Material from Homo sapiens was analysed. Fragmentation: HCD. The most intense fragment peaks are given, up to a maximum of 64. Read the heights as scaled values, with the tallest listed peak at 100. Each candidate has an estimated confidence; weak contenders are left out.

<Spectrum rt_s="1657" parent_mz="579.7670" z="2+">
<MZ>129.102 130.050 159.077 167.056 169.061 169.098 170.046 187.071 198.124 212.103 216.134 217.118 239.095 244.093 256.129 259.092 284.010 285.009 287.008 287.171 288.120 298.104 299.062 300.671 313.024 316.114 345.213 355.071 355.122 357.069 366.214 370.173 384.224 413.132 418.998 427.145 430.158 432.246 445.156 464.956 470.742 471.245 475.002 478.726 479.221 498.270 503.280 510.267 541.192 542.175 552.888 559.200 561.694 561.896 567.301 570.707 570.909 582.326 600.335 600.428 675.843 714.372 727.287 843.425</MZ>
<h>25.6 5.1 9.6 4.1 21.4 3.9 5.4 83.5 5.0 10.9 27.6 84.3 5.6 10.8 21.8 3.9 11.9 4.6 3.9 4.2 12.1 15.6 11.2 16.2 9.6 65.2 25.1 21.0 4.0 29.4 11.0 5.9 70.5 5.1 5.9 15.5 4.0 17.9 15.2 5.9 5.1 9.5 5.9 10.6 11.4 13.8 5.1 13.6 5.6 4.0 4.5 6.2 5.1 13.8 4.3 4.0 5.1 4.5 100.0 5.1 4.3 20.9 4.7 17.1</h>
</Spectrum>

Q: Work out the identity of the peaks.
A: 217.118 -> y(2)+ +PT, 345.213 -> y(3)+ +K, 432.246 -> y(4)+ +S, 503.280 -> y(5)+ +A, 600.335 -> y(6)+ +P, 300.671 -> y(6)++, 714.372 -> y(7)+ +N, 843.425 -> y(8)+ +E, 130.050 -> b(1)+ +[+42.0106]-S, 187.071 -> b(2)+ +G, 316.114 -> b(3)+ +E, 445.156 -> b(4)+ +E, 559.200 -> b(5)+ +N, 727.287 -> b(7)+ +PA, 582.326 -> y(6)-H2O+, 169.061 -> b(2)-H2O+, 298.104 -> b(3)-H2O+, 427.145 -> b(4)-H2O+, 541.192 -> b(5)-H2O+, 542.175 -> b(5)-NH3+, 159.077 -> a(2)+, 288.120 -> a(3)+, 169.098 -> internal PA, 198.124 -> internal SK-H2O, 212.103 -> internal NP, 216.134 -> internal SK, 244.093 -> internal EN, 256.129 -> internal PAS, 259.092 -> internal EE, 287.171 -> internal ASK, 370.173 -> internal NPAS, 384.224 -> internal PASK, 430.158 -> internal GEEN

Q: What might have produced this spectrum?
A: [+42.0106]-SGEENPASKPT
P(correct): 0.99
Other possibilities: none close

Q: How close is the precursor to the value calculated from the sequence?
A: theoretical_mz=579.7673; error=-0.5 ppm.

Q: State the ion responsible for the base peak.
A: The identity of the m/z 600.335 peak is y(6)+: the last 6 residues (PASKPT), charge 1+.

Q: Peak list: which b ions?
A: b1, b2, b3, b4, b5 and b7.